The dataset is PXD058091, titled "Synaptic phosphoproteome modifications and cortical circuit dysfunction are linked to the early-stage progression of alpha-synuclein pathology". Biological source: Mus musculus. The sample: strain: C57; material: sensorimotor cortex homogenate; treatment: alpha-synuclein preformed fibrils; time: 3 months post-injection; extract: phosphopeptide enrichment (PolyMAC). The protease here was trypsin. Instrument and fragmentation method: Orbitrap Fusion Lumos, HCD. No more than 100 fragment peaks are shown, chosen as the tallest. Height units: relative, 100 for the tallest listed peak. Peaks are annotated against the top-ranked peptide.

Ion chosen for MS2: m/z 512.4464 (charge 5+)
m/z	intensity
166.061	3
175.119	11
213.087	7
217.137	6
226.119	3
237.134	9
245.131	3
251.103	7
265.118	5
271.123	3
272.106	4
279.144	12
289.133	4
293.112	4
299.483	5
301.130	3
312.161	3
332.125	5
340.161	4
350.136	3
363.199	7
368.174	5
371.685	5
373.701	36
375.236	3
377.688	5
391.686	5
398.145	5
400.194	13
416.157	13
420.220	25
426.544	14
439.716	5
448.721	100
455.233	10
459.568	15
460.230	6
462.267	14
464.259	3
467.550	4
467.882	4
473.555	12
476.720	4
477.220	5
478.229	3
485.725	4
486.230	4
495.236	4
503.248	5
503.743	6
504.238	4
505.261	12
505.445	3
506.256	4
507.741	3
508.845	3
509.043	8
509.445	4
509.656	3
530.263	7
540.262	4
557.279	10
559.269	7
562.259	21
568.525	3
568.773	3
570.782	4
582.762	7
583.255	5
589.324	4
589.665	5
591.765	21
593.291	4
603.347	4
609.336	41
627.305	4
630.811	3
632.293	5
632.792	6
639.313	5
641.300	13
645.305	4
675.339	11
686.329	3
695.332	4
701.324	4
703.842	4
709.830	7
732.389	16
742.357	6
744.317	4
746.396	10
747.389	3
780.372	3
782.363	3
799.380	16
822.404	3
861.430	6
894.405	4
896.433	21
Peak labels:
175.119	y1
363.199	y3
420.220	y4
557.279	y5
279.144	y5++
742.357	y8
371.685	y8++
799.380	y9
400.194	y9++
896.433	y10
448.721	y10++
299.483	y10+++
505.261	y11++
570.782	y12++
639.313	y13++
426.544	y13+++
459.568	y14+++
530.263	y16+++
559.269	y17+++
289.133	b2
645.305	b5
782.363	b6
391.686	b6++
485.725	b8++
591.765	b10++
641.300	b11++
709.830	b12++
473.555	b12+++
439.716	y10-H2O++
271.123	b2-H2O
272.106	b2-NH3
476.720	b8-H2O++
582.762	b10-H2O++
583.255	b10-NH3++
632.293	b11-H2O++
632.792	b11-NH3++
508.845	precursor-H2O^5
509.043	precursor-NH3^5
213.087	int PD
217.137	int ML-CO
237.134	int VH
245.131	int ML
340.161	int PGGGA
368.174	int VHM
477.220	int PGGGAH
486.230	b8++ 13C
Possible sequences:
* C[Carbamidomethyl]KLENHTSPDVHMLPGGGAHGSTR: near certain, 99%
Modifications: carbamidomethylation on C1 | Chemical formula: C105H168N36O35S2 | Precursor mass error: +1.6 ppm | Share of listed intensity explained: 57% | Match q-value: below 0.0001